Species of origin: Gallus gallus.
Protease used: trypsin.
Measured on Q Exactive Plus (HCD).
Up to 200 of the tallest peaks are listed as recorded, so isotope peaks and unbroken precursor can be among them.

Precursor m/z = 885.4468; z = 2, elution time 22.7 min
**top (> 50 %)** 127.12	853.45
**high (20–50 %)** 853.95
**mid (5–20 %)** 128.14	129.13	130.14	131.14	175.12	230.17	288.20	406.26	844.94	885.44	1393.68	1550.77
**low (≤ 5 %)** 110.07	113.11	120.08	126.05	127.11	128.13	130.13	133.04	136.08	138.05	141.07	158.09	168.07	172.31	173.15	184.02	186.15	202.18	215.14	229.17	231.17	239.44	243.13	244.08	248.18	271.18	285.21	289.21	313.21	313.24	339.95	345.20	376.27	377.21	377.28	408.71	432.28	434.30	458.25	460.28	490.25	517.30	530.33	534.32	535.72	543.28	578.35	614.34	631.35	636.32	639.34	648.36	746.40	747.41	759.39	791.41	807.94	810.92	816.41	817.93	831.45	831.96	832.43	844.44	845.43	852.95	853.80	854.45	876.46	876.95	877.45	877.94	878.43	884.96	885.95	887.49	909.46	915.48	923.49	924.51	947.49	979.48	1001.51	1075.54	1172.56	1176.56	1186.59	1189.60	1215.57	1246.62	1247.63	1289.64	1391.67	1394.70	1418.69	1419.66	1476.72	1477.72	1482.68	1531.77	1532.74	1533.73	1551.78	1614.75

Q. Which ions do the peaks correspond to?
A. {"175.12": "y_1 +R", "288.20": "y_2 +I", "530.33": "y_4 +LE", "791.41": "y_6 +C(cam)T", "947.49": "y_8 +GV", "1189.60": "y_10 +NQ", "1246.62": "y_11 +G", "1393.68": "y_12 +F", "377.21": "b_1 +(tmt)-M(ox)", "979.48": "b_7", "1482.68": "b_11", "158.09": "y_1-NH3", "271.18": "y_2-NH3", "1172.56": "y_10-NH3", "460.28": "b_2-CH4SO", "517.30": "b_3-CH4SO", "759.39": "b_5-CH4SO", "816.41": "b_6-CH4SO", "915.48": "b_7-CH4SO", "1176.56": "b_9-CH4SO", "1289.64": "b_10-CH4SO", "1418.69": "b_11-CH4SO", "1531.77": "b_12-CH4SO", "853.45": "precursor-CH4SO++", "885.44": "precursor++", "120.08": "F immonium", "133.04": "C(cam) immonium", "230.17": "intact tag", "127.12": "reporter", "128.13": "reporter", "128.14": "reporter", "129.13": "reporter", "130.13": "reporter", "130.14": "reporter", "131.14": "reporter", "231.17": "intact tag 13C", "289.21": "y_2 13C", "853.95": "precursor-CH4SO++ 13C", "854.45": "precursor-CH4SO++ 13C2", "885.95": "precursor++ 13C", "1247.63": "y_11 13C"}

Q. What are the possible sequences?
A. (tmt)-M(ox)FGNQGVC(cam)TLEIR
Probability correct: 99%
Other possibilities: nothing close

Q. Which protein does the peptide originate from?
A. Myosin binding protein C1 (A0A8V0YA44), residues 1134 to 1146 (not unique: other genes encoding it, 7).

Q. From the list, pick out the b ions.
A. b1, b7 and b11.

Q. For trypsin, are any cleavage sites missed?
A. No site was missed.